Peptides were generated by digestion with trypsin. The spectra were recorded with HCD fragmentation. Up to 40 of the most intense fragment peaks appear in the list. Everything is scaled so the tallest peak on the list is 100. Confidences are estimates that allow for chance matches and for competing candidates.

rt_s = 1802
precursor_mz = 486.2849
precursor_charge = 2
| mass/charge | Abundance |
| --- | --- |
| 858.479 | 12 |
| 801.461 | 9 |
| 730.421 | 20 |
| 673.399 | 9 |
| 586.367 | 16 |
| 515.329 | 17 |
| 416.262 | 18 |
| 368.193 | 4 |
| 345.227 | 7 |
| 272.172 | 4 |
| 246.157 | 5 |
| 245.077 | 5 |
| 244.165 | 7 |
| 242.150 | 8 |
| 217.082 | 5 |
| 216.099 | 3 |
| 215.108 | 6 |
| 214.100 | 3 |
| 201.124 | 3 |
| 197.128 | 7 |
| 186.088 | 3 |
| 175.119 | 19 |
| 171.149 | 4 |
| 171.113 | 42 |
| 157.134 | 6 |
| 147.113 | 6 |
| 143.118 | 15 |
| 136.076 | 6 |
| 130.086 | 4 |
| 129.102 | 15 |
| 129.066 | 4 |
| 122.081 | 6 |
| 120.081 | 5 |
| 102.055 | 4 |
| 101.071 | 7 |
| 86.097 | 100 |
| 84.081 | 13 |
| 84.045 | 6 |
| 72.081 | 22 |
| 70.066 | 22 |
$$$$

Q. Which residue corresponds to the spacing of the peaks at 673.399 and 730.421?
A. The gap is 57.022, which matches glycine (G), residue mass 57.021.

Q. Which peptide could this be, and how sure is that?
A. LGAGSAVAVAR - confident

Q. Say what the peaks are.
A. 72.08 = imm(V) | 86.10 = imm(L/I) | 101.07 = GA-CO internal | 129.07 = GA internal | 143.12 = a2 | 171.11 = b2 | 175.12 = y1 | 186.09 = GAG internal | 216.10 = AGS internal | 242.15 = b3 | 246.16 = y2 | 345.23 = y3 | 368.19 = b5-H2O | 416.26 = y4 | 515.33 = y5 | 586.37 = y6 | 673.40 = y7 | 730.42 = y8 | 801.46 = y9 | 858.48 = y10